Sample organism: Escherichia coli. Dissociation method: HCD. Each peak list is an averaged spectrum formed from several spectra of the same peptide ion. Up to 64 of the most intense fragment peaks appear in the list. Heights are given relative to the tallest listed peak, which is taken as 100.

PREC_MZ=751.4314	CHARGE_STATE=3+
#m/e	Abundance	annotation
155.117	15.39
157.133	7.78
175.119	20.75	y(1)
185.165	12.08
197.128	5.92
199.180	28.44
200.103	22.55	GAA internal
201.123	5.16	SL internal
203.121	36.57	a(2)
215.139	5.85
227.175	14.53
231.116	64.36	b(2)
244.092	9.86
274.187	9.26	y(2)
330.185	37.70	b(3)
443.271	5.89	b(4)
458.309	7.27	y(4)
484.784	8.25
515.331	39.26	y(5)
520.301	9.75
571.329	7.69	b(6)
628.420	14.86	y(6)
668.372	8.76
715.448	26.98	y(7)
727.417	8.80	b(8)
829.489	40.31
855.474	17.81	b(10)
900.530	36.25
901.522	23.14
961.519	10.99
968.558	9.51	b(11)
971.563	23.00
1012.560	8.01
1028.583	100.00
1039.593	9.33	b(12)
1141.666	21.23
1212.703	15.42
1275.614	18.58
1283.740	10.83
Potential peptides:
1. VMVIGAGVAGLAAIGAAN[+0.9840]SLGAIVR - 0.99
Mods: deamidation on N18
Formula: C99H174N28O29S
Share of listed intensity explained: 44%
Protein match: NAD(P) transhydrogenase subunit alpha (pntA, P07001)
Species: Escherichia coli